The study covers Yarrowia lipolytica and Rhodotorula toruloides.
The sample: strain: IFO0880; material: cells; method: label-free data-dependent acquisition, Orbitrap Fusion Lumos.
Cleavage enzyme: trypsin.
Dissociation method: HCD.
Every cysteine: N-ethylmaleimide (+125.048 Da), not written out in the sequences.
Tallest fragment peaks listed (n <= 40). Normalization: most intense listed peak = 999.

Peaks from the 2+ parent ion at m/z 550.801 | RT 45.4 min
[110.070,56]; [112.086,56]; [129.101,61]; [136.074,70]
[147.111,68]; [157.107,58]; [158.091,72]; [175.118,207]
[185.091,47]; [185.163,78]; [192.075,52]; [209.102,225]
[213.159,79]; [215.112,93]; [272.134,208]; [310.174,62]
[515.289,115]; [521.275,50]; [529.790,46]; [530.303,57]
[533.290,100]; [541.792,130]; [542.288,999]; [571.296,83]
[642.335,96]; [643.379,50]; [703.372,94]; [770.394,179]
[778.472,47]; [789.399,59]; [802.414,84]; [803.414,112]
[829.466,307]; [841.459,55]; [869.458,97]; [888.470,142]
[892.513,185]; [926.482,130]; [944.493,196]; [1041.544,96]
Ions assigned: 542.288: precursor-NH3²⁺; 829.466: y7; 272.134: b2; 175.118: y1; 944.493: y8; 770.394: b6; 541.792: precursor-H2O²⁺; 926.482: b8; 869.458: b7; 642.335: b5; 215.112: y2-NH3; 571.296: b4; 158.091: y1-NH3; 157.107: y1-H2O; 530.303: y5; 112.086: Imm-R-NH3; 643.379: y6
Peptide: RDWLAQVGR, high, 99%
Intensity explained: 60%
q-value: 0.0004
Neutral mass: 1099.587 Da
Residues the ladder does not order: none